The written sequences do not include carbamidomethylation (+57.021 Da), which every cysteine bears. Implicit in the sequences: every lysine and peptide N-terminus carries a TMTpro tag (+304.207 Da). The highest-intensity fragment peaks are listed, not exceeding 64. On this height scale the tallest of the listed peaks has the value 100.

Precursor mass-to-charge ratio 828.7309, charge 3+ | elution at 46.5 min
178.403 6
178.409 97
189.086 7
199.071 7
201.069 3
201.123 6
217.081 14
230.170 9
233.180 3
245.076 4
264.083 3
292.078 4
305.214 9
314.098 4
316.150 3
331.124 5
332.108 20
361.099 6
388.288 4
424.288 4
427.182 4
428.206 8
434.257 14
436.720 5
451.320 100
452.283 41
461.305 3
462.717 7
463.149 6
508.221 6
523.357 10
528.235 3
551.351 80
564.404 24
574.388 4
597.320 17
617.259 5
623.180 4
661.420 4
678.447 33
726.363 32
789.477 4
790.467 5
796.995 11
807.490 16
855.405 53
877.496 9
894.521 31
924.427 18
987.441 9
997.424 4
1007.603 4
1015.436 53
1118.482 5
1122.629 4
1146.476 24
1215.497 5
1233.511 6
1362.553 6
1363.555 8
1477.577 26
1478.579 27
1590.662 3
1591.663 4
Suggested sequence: EYEECMSEDLSENIK
Conf.: 99%
Chemical formula: C92[13C]14H168N20[15N]4O39S2
Calculated monoisotopic mass: 2483.1693 Da
Species: Homo sapiens
Precursor neutral mass: 2483.171 Da
Residues whose order the peaks leave open: none
Matched peaks: 451.32 is y1 | 564.40 is y2 | 678.45 is y3 | 807.49 is y4 | 894.52 is y5 | 1007.60 is y6 | 1122.63 is y7 | 434.26 is b1 | 597.32 is b2 | 726.36 is b3 | 855.41 is b4 | 1015.44 is b5 | 1146.48 is b6 | 1233.51 is b7 | 1362.55 is b8 | 1477.58 is b9 | 1590.66 is b10 | 661.42 is y3-17 | 789.48 is y4-18 | 790.47 is y4-17 | 877.50 is y5-17 | 997.42 is b5-18 | 1215.50 is b7-18 | 987.44 is a5 | 1118.48 is a6 | 189.09 is SE-28 internal | 199.07 is SE-18 internal | 201.12 is LS internal | 217.08 is SE internal | 245.08 is ED internal | 264.08 is CM-28 internal | 292.08 is CM internal | 314.10 is SED-18 internal | 316.15 is DLS internal | 331.12 is SEN internal | 332.11 is SED internal | 463.15 is MSED internal | 305.21 is intact tag | 1363.56 is b8 iso1 | 1478.58 is b9 iso1 | 1591.66 is b10 iso1

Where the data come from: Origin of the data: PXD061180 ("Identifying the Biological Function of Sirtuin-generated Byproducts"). The sample was taken from Homo sapiens. Experimental condition: strain: HCT116; material: cell lysate; extract: soluble fraction after 48-58 °C heat gradient; multiplexed treatments: water control, O-acetyl-ADP-ribose, ADP-ribose, nicotinamide, NAD, AMP (1 mM each). The proteins underwent trypsin digestion. Mass spectrometer Orbitrap Fusion Lumos, fragmentation HCD.